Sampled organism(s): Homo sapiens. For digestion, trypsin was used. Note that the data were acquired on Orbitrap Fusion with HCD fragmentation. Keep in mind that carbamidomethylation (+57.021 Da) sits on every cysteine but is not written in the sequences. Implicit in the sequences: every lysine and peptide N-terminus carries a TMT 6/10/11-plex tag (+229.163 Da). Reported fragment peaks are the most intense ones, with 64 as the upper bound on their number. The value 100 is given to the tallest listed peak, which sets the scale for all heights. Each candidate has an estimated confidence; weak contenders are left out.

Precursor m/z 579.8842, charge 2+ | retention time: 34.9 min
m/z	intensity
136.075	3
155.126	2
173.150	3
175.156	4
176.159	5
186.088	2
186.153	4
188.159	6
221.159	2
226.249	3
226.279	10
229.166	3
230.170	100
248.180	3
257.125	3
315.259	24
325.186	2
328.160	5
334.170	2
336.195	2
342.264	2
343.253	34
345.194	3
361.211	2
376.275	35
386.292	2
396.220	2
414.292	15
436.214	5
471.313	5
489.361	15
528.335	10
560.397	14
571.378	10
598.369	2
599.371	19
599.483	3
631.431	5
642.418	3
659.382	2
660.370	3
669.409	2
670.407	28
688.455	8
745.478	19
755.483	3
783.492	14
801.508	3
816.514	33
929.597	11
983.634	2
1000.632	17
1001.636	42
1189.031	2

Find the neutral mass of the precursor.
1157.754 Da. Working: subtract the proton mass 1.00728 from the m/z, then multiply by 2.

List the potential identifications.
LAGGAAIK [99%]

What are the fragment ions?
* 186.088 = int AGG
* 230.170 = whole tag
* 257.125 = int AGGA
* 315.259 = a1
* 343.253 = b1
* 376.275 = y1
* 386.292 = a2
* 414.292 = b2
* 471.313 = b3
* 489.361 = y2
* 528.335 = b4
* 560.397 = y3
* 571.378 = a5
* 599.371 = b5
* 631.431 = y4
* 642.418 = a6
* 670.407 = b6
* 688.455 = y5
* 745.478 = y6
* 783.492 = b7
* 816.514 = y7

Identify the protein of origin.
Heterogeneous nuclear ribonucleoprotein D-like (HNRNPDL, O14979), residues 69 to 76.

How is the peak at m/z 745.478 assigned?
The ion observed at m/z 745.478 is y6. It represents the last 6 residues (GGAAIK), charge 1+.